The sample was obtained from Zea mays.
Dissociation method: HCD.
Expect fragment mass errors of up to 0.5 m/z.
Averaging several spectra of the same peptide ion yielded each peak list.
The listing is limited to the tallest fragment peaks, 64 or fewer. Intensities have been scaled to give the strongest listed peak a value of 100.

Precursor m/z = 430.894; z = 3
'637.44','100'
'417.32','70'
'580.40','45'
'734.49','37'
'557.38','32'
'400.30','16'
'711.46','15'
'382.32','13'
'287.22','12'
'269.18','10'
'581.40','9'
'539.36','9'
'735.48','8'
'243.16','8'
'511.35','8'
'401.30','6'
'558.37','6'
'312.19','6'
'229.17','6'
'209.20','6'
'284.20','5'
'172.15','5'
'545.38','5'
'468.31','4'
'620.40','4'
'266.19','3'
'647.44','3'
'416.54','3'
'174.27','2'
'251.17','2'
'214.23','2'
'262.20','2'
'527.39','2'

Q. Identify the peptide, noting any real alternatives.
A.
#1 KVEAEPGYLER | 0.99

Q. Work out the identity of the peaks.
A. 209.20 = y3++; 287.22 = y2-NH3; 400.30 = y3-NH3 or a4; 417.32 = y3; 539.36 = b5-H2O; 557.38 = b5; 558.37 = b5 iso1; 580.40 = y4; 581.40 = y4 iso1; 620.40 = y5-NH3; 637.44 = y5; 711.46 = b7; 734.49 = y6; 735.48 = y6 iso1

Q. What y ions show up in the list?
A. y3, y4, y5 and y6.

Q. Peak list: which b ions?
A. b5 and b7.

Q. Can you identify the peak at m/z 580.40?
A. The ion y4 accounts for m/z 580.40: the last 4 residues (YLER), charge 1+.

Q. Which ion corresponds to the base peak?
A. The peak at m/z 637.44 comes from y5, that is, the last 5 residues (GYLER), charge 1+.